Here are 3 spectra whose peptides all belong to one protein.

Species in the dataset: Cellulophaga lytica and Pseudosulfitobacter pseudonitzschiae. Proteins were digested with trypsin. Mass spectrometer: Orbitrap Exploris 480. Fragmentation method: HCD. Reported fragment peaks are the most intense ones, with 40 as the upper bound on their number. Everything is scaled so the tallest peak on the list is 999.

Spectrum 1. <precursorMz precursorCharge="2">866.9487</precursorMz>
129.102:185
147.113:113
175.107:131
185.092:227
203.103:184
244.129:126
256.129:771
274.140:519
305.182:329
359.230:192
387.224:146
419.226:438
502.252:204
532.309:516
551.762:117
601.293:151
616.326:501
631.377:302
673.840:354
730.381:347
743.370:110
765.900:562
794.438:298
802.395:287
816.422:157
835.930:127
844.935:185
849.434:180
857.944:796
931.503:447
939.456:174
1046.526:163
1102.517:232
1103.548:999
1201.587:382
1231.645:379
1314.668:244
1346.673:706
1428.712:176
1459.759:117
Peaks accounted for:
* 129.102 = y1-18
* 147.113 = y1
* 175.107 = a2
* 185.092 = b2-18
* 203.103 = b2
* 244.129 = DK internal
* 256.129 = b3-18
* 274.140 = b3
* 305.182 = y3
* 359.230 = a4
* 387.224 = b4
* 419.226 = y4
* 502.252 = b5
* 532.309 = y5
* 551.762 = b10^2
* 601.293 = b11^2
* 616.326 = y11^2
* 631.377 = y6
* 673.840 = y12^2
* 730.381 = y13^2
* 743.370 = b14^2
* 765.900 = y14^2
* 794.438 = y7
* 802.395 = b8
* 816.422 = y15^2
* 857.944 = prec-18^2
* 931.503 = y8
* 939.456 = b9
* 1046.526 = y9
* 1102.517 = b10
* 1103.548 = y10
* 1201.587 = b11
* 1231.645 = y11
* 1314.668 = b12
* 1346.673 = y12
* 1428.712 = b13
* 1459.759 = y13
Sequence: TTAIDKGDHYVLNGTK (0.99)

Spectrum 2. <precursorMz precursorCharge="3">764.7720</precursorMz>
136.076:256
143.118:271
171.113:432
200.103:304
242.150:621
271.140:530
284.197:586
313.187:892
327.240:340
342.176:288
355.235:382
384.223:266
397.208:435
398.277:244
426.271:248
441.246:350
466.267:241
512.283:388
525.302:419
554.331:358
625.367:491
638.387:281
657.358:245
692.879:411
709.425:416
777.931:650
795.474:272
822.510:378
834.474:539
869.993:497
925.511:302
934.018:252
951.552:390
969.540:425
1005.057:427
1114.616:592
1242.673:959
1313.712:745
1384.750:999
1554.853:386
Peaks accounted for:
* 136.076 = Imm-Y
* 143.118 = a2
* 171.113 = b2
* 200.103 = AQ internal
* 242.150 = GIA internal
* 271.140 = AAQ internal
* 284.197 = b3
* 313.187 = QAL internal
* 327.240 = a4
* 342.176 = AAQA internal
* 355.235 = b4
* 384.223 = IAAQ internal
* 397.208 = y3
* 398.277 = a5
* 426.271 = b5
* 525.302 = y4
* 554.331 = b6
* 625.367 = b7
* 638.387 = y5
* 657.358 = y12^2
* 692.879 = y13^2
* 709.425 = y6
* 777.931 = y15^2
* 795.474 = b9
* 822.510 = y7
* 834.474 = y16^2
* 869.993 = y17^2
* 925.511 = y18-17^2
* 934.018 = y18^2
* 951.552 = y8
* 969.540 = y19^2
* 1005.057 = y20^2
* 1114.616 = y9
* 1242.673 = y11
* 1313.712 = y12
* 1384.750 = y13
* 1554.853 = y15
Sequence: IGIAAQALGIAAGAYELALKYSK (0.99)

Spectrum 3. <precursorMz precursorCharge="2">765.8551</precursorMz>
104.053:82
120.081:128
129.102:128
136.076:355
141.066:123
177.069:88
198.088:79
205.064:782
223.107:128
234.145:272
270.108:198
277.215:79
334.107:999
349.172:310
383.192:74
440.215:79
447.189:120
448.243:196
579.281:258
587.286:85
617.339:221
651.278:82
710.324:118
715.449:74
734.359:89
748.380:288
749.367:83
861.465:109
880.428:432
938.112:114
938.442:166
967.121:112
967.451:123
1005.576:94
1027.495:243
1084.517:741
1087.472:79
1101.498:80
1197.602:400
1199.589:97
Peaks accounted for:
* 104.053 = Imm-M
* 120.081 = Imm-F
* 129.102 = y1-18
* 141.066 = b2-64
* 177.069 = a2
* 205.064 = b2
* 234.145 = y2
* 270.108 = b3-64
* 334.107 = b3
* 349.172 = y3
* 383.192 = b4-64
* 440.215 = b5-64
* 447.189 = b4
* 448.243 = y4
* 579.281 = y5
* 587.286 = b6-64
* 651.278 = b6
* 710.324 = y6
* 880.428 = y8
* 1027.495 = y9
* 1084.517 = y10
* 1197.602 = y11
Sequence: M[Oxidation]GELGFLGMMVDSK (0.99)

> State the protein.
Cyclohex-1-ene-1-carbonyl-CoA dehydrogenase (Celly_2036, F0RDU7, Cellulophaga lytica).

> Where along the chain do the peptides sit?
MGELGFLGMMVDSK (45-58), TTAIDKGDHYVLNGTK (139-154), IGIAAQALGIAAGAYELALKYSK (244-266).

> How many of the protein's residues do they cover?
53 of 380 residues covered (14%).